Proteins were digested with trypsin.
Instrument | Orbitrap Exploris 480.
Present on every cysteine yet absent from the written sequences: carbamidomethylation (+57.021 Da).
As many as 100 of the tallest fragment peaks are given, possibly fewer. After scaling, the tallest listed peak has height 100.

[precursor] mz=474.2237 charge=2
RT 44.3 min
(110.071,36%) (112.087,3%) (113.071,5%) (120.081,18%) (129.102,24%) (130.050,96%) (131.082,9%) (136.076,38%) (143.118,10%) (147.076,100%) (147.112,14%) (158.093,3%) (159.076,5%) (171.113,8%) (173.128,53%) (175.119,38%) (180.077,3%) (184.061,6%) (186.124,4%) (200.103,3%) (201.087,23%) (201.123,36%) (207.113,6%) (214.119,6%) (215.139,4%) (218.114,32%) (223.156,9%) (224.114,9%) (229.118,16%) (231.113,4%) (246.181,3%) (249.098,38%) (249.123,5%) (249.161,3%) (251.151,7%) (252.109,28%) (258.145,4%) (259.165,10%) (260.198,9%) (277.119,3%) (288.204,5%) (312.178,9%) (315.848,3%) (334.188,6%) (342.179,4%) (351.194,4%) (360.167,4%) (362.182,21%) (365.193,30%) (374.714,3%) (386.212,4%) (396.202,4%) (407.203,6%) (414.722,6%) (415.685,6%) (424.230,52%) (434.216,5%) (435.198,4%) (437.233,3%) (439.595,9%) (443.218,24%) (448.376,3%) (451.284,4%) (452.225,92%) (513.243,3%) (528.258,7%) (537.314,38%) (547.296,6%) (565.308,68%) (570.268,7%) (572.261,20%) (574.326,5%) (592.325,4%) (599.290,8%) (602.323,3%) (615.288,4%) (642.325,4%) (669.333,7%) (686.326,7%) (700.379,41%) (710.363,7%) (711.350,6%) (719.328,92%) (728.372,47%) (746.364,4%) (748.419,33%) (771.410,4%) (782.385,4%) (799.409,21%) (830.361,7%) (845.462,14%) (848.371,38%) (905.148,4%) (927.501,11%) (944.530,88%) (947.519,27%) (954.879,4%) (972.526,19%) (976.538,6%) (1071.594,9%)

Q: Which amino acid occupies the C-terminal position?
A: R (arginine).

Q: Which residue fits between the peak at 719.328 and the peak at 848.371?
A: The distance between the peaks is 129.043, which fits the residue mass of glutamate (E), 129.043.

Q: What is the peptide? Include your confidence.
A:
#1 VEFEMHR (0.99)

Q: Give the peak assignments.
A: immonium H at 110.071; immonium R-NH3 at 112.087; immonium F at 120.081; y1-NH3+ at 158.093; y1+ at 175.119; a2+ at 201.123; b2+ at 229.118; y2+ at 312.178; y5++ at 360.167; y6-H2O++ at 415.685; y3+ at 443.218; y4+ at 572.261; y5+ at 719.328; y6-H2O+ at 830.361; y6+ at 848.371